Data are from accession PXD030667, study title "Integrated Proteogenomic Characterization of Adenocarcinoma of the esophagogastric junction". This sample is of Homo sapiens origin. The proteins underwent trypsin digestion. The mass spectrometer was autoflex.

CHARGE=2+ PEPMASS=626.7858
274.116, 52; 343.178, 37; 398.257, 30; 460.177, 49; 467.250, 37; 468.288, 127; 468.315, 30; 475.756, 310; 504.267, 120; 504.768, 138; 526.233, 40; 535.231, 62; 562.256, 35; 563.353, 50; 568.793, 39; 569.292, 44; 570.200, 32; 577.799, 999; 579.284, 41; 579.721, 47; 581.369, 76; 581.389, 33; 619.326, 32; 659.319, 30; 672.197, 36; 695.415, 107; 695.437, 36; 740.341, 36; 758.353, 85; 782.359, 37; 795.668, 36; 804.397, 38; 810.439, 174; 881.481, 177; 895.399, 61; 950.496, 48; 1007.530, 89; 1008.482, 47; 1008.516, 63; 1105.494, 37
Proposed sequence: FGS[Phospho]ADNIAHLK
Estimated probability: 99%
Mods: phosphorylation on S3
Elemental formula: C52H82N15O19P
Cleavages seen: 6 of 10
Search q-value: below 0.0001
Observed mass: 1251.557 Da
Labelled peaks:
b3-H3PO4	274.116
b5-H3PO4	460.177
y4	468.288
y9-H3PO4++	475.756
y10-H3PO4++	504.267
y10-H3PO4++ iso1	504.768
p-H3PO4++	577.799
y5	581.369
b6	672.197
y6	695.415
y7	810.439
y8	881.481
b9-H3PO4	895.399
y9-H3PO4	950.496
b10-H3PO4	1008.482
y10	1105.494